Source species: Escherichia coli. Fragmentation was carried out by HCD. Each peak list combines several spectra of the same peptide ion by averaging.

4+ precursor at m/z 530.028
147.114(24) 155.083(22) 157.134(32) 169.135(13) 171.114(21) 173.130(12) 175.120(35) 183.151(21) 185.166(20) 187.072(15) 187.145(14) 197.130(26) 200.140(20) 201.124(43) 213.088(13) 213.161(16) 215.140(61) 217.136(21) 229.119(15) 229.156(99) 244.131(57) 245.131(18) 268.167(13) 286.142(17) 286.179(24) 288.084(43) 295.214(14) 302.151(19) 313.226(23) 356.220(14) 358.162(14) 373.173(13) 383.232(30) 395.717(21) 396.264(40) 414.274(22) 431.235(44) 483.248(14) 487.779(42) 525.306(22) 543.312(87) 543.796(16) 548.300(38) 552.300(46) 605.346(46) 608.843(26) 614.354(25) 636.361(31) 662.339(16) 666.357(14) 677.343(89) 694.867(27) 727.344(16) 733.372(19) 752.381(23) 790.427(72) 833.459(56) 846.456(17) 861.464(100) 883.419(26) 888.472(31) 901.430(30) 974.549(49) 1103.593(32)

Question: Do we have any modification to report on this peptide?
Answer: Yes, report deamidation on N7.

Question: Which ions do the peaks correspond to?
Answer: 147.114: y1+ +K | 548.300: y4+ +NMR | 677.343: y5+ +E | 790.427: y6+ +I | 395.717: y6++ | 861.464: y7+ +A | 431.235: y7++ | 974.549: y8+ +L | 487.779: y8++ | 1103.593: y9+ +E | 552.300: y9++ | 608.843: y10++ +I | 666.357: y11++ +D | 694.867: y12++ +G | 752.381: y13++ +N(+0.98) | 200.140: b2+ +KA | 313.226: b3+ +L | 414.274: b4+ +T | 543.312: b5+ +E | 614.354: b6+ +A | 901.430: b9+ +N(+0.98)GD | 295.214: b3-H2O+ | 396.264: b4-H2O+ | 525.306: b5-H2O+ | 883.419: b9-H2O+ | 187.072: internal-AN(+0.98) | 187.145: internal-LT-CO | 197.130: internal-LT-H2O | 201.124: internal-DI-CO | 215.140: internal-LT | 229.119: internal-DI | 268.167: internal-ALT-H2O | 286.142: internal-GDI | 286.179: internal-ALT | 288.084: internal-N(+0.98)GD | 356.220: internal-IEL | 358.162: internal-DIE

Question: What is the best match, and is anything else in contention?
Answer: {"KALTEAN(+0.98)GDIELAIENMRK": "near certain, 99%"}